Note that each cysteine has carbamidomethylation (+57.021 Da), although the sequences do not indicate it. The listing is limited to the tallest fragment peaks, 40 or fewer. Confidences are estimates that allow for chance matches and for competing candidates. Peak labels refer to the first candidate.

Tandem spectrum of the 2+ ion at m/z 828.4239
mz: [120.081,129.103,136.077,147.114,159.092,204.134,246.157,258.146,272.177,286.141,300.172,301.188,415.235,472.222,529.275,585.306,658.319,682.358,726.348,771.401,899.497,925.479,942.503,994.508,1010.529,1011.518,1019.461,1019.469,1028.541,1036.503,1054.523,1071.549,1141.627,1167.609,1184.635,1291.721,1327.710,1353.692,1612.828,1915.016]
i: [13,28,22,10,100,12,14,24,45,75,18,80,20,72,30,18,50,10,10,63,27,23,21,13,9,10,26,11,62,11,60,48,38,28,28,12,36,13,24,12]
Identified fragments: 147.114: y1, 204.134: y2, 301.188: y3, 415.235: y4, 529.275: y5, 658.319: y6, 771.401: y7, 942.503: y8, 1071.549: y9, 1184.635: y10, 286.141: b3, 472.222: b4, 585.306: b5, 129.103: y1-H2O, 925.479: y8-NH3, 1054.523: y9-NH3, 1167.609: y10-NH3, 1353.692: y11-NH3, 258.146: a3, 272.177: internal IW-CO, 300.172: internal IW, 159.092: imm(W)
Possible peptides:
#1 DGIWIEK[+43.0058]LENNPGK (90%)
Formula: C73H114N20O24
Calculated monoisotopic mass: 1654.8315 Da
Matched intensity: 71%
Cleavages seen: 11 of 13
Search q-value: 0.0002
Neutral mass: 1654.833 Da
Residues the ladder does not order: D1-I3

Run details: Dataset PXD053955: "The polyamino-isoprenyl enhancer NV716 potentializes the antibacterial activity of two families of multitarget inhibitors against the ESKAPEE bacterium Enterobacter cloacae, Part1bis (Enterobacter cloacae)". organism=Enterobacter cloacae. The sample: strain: ATCC 23355; material: cell lysate; extract: streptavidin enrichment of click-labelled proteins. The peptides come from proteins digested with trypsin. MS instrument: Q Exactive Plus. Multiply charged fragments may be listed at their singly charged m/z, since the data were charge-deconvoluted.